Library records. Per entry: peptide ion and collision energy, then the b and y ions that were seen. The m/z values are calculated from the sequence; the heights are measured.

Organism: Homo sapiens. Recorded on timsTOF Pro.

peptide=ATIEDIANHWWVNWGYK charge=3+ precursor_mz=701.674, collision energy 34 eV
310.176 61 y2
367.198 48 y3
476.737 68 y7(2+)
553.277 68 y4
638.307 80 y9(2+)
643.330 69 b6
667.320 46 y5
695.328 68 y10(2+)
730.847 59 y11(2+)
766.388 57 y6
787.389 100 y12(2+)
844.902 35 y13(2+)
909.423 89 y14(2+)
952.468 41 y7
965.965 42 y15(2+)
1016.489 46 y16(2+)
1138.547 29 y8
1389.649 30 y10
1460.686 22 y11

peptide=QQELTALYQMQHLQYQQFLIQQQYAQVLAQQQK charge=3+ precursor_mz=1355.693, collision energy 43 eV
386.167 69 b3
531.289 86 y4
602.326 52 y5
715.410 45 y6
784.420 42 b7
814.478 79 y7
1013.574 76 y9
1066.515 38 b17(2+)
1075.542 26 b9
1176.637 8 y10
1304.696 100 y11
1445.221 45 b23(2+)

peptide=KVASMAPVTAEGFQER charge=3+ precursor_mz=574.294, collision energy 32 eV
304.162 65 y2
343.189 57 b7(2+)
383.180 55 y6(2+)
443.247 100 b9(2+)
469.222 68 y8(2+)
478.765 98 b10(2+)
517.280 66 b5
571.797 25 b12(2+)
588.317 82 b6
636.310 75 y5
685.370 22 b7
747.356 54 y14(2+)
765.353 52 y6
784.439 7 b8
836.390 55 y7
885.486 78 b9
937.437 43 y8
956.523 48 b10
1036.506 16 y9

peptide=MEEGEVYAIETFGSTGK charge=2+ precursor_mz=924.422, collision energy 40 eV
305.182 61 y3
390.133 100 b3
447.154 87 b4
449.235 70 y5
576.197 80 b5
596.304 83 y6
675.265 49 b6
697.352 68 y7
826.394 69 y8
838.329 67 b7
909.366 39 b8
939.478 42 y9
1010.515 57 y10
1022.450 89 b9
1173.579 80 y11
1272.647 85 y12

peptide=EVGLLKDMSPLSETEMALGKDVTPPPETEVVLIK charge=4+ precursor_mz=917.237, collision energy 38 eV
514.305 40 y9(2+)
535.781 60 b10(2+)
562.832 70 y10(2+)
611.358 100 y11(2+)
700.361 48 b13(2+)
861.488 34 y16(2+)
880.926 26 b16(2+)
886.470 18 b8
916.444 46 b17(2+)
973.502 32 b9
1019.069 49 y19(2+)
1027.603 73 y9
1124.656 29 y10
1134.114 32 y21(2+)
1172.592 37 b22(2+)
1221.709 39 y11
1223.116 30 b23(2+)

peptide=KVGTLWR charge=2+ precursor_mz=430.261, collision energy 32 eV
361.198 20 y2
474.282 25 y3
575.330 18 y4
632.352 100 y5
731.420 48 y6

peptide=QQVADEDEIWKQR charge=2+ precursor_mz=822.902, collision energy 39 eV
257.124 100 b2
356.193 94 b3
427.230 87 b4
431.272 44 y3
542.257 69 b5
617.352 60 y4
786.326 41 b7
859.478 90 y6
974.505 40 y7
1028.453 45 b9
1218.575 77 y9
1289.612 54 y10

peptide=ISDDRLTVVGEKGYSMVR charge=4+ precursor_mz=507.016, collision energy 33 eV
420.723 100 y7(2+)
492.260 62 y4
655.323 51 y5
712.345 83 y6
840.440 32 y7
900.479 44 b8
1026.504 58 y9
1125.572 52 y10

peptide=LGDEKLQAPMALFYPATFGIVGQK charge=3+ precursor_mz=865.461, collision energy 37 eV
509.290 40 y10(2+)
542.279 46 b10(2+)
543.277 40 b5
577.797 100 b11(2+)
590.822 70 y11(2+)
601.367 38 y6
634.339 27 b12(2+)
656.361 54 b6
664.356 31 y12(2+)
707.874 48 b13(2+)
720.898 39 y13(2+)
748.435 27 y7
784.420 9 b7
789.405 32 b14(2+)
849.483 43 y8
855.457 27 b8
997.508 23 b18(2+)
1017.573 32 y10
1154.587 13 b11
1241.146 36 y23(2+)
1327.704 15 y12
1577.803 10 b14

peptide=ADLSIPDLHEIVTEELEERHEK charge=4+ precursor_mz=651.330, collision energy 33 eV
300.155 39 b3
387.187 73 b4
546.272 24 b10(2+)
569.315 97 y4
698.358 55 y5
756.389 89 y12(2+)
825.435 92 b8
827.401 35 y6
889.439 42 y14(2+)
940.485 100 y7
945.981 52 y15(2+)
1052.021 96 y17(2+)
1069.527 67 y8
1198.570 39 y9
1398.686 60 y11